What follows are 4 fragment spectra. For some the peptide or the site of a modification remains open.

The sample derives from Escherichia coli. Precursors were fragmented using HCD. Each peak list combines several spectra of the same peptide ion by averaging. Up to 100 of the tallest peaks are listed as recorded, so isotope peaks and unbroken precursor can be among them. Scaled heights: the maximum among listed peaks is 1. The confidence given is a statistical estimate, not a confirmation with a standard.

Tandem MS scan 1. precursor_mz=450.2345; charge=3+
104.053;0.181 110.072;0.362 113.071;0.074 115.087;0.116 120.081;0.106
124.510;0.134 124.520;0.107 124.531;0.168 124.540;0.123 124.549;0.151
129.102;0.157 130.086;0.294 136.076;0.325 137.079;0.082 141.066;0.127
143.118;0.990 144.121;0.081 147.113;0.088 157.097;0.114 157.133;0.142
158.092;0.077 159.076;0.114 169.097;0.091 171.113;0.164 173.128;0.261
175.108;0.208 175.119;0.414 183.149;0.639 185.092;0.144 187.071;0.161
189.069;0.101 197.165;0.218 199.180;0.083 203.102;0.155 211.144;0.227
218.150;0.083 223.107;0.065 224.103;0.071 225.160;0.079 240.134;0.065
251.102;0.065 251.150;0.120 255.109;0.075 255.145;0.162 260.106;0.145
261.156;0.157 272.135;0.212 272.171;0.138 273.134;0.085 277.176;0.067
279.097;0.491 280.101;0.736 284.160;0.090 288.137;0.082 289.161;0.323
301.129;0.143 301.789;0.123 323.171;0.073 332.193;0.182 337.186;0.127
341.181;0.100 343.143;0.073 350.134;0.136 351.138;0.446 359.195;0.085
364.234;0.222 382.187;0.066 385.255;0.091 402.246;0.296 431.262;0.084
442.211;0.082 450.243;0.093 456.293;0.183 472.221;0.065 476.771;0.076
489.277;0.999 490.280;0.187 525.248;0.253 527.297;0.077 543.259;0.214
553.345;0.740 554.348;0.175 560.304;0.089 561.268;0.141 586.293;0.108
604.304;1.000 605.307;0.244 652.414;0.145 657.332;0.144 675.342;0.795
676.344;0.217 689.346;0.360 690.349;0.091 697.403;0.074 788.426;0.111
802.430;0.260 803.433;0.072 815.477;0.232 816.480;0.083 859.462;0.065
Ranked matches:
* TTVGMALADSLNR - 99%
Peak identities: 604.304: y5, 489.277: y4, 675.342: y6, 175.119: y1, 289.161: y2, 402.246: y3, 605.307: y5 13C, 676.344: y6 13C, 543.259: b6-H2O, 272.135: y2-NH3, 175.108: a2, 490.280: y4 13C, 104.053: immonium M, 203.102: b2, 260.106: int(GMA), 185.092: b2-H2O, 657.332: y6-H2O, 561.268: b6, 788.426: y7, 586.293: y5-H2O, 341.181: b4-H2O, 284.160: b3-H2O, 359.195: b4, 273.134: y2-NH3 13C, 288.137: int(VGM), 158.092: y1-NH3, 472.221: b5-H2O, 859.462: y8

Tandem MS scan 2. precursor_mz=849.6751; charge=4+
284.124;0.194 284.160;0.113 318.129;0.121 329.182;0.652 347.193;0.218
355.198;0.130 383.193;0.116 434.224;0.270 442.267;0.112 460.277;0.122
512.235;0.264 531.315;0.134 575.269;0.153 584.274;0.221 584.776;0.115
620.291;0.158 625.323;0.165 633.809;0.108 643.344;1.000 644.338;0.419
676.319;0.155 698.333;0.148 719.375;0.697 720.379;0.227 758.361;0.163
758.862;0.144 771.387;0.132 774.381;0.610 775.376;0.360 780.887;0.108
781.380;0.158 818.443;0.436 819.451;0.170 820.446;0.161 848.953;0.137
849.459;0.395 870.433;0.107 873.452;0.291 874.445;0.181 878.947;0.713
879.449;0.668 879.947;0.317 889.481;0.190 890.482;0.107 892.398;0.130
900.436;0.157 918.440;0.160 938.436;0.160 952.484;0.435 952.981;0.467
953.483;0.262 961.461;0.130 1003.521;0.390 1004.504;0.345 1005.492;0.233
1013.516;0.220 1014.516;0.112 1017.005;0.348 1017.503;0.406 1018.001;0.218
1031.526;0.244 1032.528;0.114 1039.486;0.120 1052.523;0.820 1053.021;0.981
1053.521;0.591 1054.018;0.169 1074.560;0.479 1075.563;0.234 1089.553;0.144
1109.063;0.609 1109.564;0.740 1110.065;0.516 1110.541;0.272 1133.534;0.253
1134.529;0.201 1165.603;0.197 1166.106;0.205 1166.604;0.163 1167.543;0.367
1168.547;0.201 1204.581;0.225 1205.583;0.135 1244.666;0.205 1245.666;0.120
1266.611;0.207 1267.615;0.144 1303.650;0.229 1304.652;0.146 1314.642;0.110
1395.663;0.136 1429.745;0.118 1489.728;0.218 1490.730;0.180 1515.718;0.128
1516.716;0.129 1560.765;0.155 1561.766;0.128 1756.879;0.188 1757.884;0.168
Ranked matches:
* TPGHPEVGYTAGVETTTGPLGQ(deam)GIANAVGMAIAEK - 50%
* TPGHPEVGYTAGVETTTGPLGQGIAN(deam)AVGMAIAEK - 45%
Peak identities (top candidate): 719.375: y7, 329.182: y3-H2O, 1074.560: y11, 818.443: y8, 644.338: y6-H2O, 1003.521: y10, 1167.543: b12, 1075.563: y11 13C, 720.379: y7 13C, 584.274: b12 2+, 347.193: y3, 1266.611: b13, 1244.666: y13, 1168.547: b12 13C, 889.481: y9, 819.451: y8 13C, 820.446: y8 13C2, 938.436: b9, 1560.765: b33 2+, 575.269: b12-H2O 2+, 698.333: b14 2+, 1267.615: b13 13C, 1395.663: b14, 531.315: y5, 460.277: y4, 1245.666: y13 13C, 1039.486: b10, 383.193: int(PEVG), 584.776: b12 2+ 13C, 442.267: y4-H2O, 633.809: b13 2+, 890.482: y9 13C

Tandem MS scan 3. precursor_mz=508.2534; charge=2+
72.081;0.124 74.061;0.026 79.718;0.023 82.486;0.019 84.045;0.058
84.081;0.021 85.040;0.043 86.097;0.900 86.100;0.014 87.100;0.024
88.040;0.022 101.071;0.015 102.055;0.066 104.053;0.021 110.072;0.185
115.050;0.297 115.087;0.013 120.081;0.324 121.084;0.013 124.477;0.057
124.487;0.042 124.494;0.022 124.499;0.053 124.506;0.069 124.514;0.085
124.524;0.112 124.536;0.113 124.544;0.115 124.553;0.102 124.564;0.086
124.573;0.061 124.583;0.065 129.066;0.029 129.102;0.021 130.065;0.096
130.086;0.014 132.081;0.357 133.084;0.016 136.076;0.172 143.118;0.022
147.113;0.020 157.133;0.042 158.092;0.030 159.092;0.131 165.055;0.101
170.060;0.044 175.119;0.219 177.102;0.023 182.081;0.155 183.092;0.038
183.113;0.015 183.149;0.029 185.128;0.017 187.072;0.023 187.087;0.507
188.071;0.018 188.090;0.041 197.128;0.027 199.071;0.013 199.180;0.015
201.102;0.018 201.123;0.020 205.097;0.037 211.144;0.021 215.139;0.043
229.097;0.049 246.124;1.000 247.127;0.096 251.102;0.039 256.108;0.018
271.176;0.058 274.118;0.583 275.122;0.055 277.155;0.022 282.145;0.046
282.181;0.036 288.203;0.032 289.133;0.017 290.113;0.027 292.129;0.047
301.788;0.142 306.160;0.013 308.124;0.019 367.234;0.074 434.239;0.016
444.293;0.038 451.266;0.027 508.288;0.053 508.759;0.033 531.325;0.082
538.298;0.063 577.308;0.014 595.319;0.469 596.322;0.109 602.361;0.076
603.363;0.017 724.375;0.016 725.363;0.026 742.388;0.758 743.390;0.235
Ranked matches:
* SWFGSYLR - 99%
Peak identities: 246.124: a2, 86.097: immonium L/I, 742.388: y6, 274.118: b2, 595.319: y5, 120.081: immonium F, 743.390: y6 13C, 175.119: y1, 136.076: immonium Y, 159.092: immonium W, 596.322: y5 13C, 247.127: a2 13C, 538.298: y4, 271.176: y2-NH3, 275.122: b2 13C, 292.129: int(FGS), 251.102: int(SY), 205.097: int(FG), 288.203: y2, 158.092: y1-NH3, 290.113: int(GSY-H2O), 451.266: y3, 725.363: y6-NH3, 87.100: immonium L/I 13C, 177.102: int(FG-CO), 277.155: int(YL), 308.124: int(GSY), 256.108: b2-H2O, 434.239: y3-NH3, 724.375: y6-H2O, 577.308: y5-H2O, 121.084: immonium F 13C

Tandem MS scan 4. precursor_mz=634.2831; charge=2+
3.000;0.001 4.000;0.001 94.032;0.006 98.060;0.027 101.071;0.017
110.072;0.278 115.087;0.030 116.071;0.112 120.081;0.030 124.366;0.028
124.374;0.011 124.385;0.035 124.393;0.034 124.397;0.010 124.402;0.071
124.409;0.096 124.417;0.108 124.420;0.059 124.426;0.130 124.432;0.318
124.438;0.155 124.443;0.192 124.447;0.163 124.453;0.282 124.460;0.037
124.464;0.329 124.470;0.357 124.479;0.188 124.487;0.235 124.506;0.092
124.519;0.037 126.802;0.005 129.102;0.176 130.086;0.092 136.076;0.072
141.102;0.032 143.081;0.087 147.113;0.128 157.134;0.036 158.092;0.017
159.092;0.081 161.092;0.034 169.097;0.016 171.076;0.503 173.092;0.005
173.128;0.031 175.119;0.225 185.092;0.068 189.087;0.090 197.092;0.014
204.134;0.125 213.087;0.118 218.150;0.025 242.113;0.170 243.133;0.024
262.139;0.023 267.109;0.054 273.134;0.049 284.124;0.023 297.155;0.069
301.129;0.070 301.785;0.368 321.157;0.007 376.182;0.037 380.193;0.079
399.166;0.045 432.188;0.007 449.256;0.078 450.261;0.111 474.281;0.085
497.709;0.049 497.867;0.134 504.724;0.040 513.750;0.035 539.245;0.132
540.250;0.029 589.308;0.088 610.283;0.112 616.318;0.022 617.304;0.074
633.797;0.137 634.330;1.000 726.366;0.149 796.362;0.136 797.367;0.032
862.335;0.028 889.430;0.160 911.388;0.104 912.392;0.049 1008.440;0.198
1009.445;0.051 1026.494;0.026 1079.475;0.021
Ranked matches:
* STAPDWAYNDK - 99%
Peak identities: 171.076: b2-H2O, 1008.440: y8, 129.102: y1-H2O, 242.113: b3-H2O, 796.362: y6, 539.245: y4, 147.113: y1, 610.283: y5, 911.388: y7, 130.086: y1-NH3, 189.087: b2, 159.092: immonium W, 136.076: immonium Y, 1009.445: y8 13C, 912.392: y7 13C, 399.166: int(PDW), 504.724: y8 2+, 376.182: y3, 161.092: a2, 797.367: y6 13C, 540.250: y4 13C, 284.124: int(APD), 262.139: y2, 1079.475: y9